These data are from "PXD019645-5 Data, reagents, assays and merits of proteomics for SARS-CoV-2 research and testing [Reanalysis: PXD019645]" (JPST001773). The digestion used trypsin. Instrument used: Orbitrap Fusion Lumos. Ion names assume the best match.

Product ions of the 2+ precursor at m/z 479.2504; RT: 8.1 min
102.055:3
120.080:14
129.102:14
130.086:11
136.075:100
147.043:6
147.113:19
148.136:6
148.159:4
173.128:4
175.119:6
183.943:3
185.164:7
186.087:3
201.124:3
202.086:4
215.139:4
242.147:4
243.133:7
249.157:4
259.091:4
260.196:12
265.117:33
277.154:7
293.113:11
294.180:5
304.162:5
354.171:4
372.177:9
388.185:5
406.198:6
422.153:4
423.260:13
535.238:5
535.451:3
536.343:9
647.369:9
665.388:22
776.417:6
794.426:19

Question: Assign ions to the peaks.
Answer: y_1 +K 147.113 | y_2 +L 260.196 | y_3 +Y 423.260 | y_4 +I 536.343 | y_5 +E 665.388 | y_6 +E 794.426 | b_2 +YE 293.113 | b_3 +E 422.153 | b_4 +I 535.238 | y_1-H2O 129.102 | y_1-NH3 130.086 | y_5-H2O 647.369 | y_6-H2O 776.417 | a_2 265.117 | internal EI-CO 215.139 | internal EI 243.133 | internal IY-CO 249.157 | internal EE 259.091 | internal IY 277.154 | internal EEI 372.177 | internal EIY-H2O 388.185 | internal EIY 406.198 | Imm-E 102.055 | Imm-Y 136.075

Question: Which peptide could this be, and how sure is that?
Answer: YEEIYLK [near certain, 99%]